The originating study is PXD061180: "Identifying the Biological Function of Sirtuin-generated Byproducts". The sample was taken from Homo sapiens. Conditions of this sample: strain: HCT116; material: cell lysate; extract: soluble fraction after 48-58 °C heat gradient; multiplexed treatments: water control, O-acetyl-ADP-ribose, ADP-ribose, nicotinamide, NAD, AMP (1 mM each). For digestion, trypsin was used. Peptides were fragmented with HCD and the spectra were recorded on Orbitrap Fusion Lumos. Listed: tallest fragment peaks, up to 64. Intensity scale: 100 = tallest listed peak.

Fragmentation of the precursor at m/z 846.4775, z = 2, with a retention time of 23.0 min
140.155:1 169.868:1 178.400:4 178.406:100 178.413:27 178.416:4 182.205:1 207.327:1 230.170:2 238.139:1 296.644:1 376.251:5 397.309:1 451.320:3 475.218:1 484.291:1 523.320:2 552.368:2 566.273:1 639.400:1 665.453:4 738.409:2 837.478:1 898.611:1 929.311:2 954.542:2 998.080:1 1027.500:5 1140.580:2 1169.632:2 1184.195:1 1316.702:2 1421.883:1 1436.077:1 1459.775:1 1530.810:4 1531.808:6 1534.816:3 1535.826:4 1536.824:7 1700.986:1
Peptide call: [+304.2071]-AFSQSSDLTK[+304.2071]
Probability: 99%
PTMs: a TMTpro tag on the N-terminus and a TMTpro tag on K10; Calculated monoisotopic mass: 1690.9387 Da; Bonds covered: 6 of 9; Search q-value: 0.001; Protein match: Zinc finger protein with KRAB and SCAN domains 1 (ZKSCAN1, P17029); Taxon: Homo sapiens; Neutral mass: 1690.940 Da; Residues whose order the peaks leave open: S3-Q4, S5-D7
Assignments:
140.155 1 unknown
169.868 1 unknown
178.400 4 unknown
178.406 100 unknown
178.413 27 unknown
178.416 4 unknown
182.205 1 unknown
207.327 1 unknown
230.170 2 unknown
238.139 1 unknown
296.644 1 unknown
376.251 5 b1
397.309 1 unknown
451.320 3 y1
475.218 1 unknown
484.291 1 unknown
523.320 2 b2
552.368 2 y2
566.273 1 unknown
639.400 1 unknown
665.453 4 y3
738.409 2 b4
837.478 1 precursor-H2O²⁺
898.611 1 unknown
929.311 2 unknown
954.542 2 y6
998.080 1 unknown
1027.500 5 b7
1140.580 2 b8
1169.632 2 y8
1184.195 1 unknown
1316.702 2 y9
1421.883 1 unknown
1436.077 1 unknown
1459.775 1 unknown
1530.810 4 unknown
1531.808 6 unknown
1534.816 3 unknown
1535.826 4 unknown
1536.824 7 unknown
1700.986 1 unknown